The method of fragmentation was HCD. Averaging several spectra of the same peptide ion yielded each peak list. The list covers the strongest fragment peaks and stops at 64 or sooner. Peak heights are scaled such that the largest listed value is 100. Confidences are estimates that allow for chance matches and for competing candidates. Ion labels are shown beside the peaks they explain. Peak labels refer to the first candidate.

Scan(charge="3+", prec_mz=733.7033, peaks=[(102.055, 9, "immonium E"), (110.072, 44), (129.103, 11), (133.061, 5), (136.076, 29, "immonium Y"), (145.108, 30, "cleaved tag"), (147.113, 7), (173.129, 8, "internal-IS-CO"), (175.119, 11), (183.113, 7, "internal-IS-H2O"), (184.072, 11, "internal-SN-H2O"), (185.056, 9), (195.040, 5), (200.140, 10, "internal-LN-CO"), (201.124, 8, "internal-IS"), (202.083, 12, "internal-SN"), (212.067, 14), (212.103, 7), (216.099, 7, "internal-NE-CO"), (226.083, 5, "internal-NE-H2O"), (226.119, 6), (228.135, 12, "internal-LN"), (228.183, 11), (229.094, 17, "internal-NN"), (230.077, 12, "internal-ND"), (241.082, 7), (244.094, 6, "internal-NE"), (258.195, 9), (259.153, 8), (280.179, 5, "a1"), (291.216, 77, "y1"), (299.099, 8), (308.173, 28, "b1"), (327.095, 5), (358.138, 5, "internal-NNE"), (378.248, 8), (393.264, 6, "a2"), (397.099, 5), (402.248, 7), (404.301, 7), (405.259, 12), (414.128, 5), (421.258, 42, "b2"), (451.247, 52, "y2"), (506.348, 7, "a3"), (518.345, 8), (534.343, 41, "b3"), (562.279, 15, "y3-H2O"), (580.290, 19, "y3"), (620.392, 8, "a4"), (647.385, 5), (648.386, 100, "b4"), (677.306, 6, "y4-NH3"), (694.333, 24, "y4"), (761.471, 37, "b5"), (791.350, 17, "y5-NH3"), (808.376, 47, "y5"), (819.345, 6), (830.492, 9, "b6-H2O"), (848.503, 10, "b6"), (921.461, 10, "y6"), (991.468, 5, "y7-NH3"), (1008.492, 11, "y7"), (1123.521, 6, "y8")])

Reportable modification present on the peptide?
Yes. To be listed: an iTRAQ 4-plex tag on the N-terminus, carbamidomethylation on C15 and an iTRAQ 4-plex tag on K16.

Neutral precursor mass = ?
In daltons, 2198.088, from (m/z − 1.00728) × 3.

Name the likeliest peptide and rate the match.
[iTRAQ4plex]-YILNISNNDSINNEC[Carbamidomethyl]K[iTRAQ4plex]
Est. probability: 99%

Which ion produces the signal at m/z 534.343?
The peak at m/z 534.343 comes from b3, that is, the first 3 residues (YIL), charge 1+.

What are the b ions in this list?
b1, b2, b3, b4, b5 and b6.

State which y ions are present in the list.
y1, y2, y3, y4, y5, y6, y7 and y8.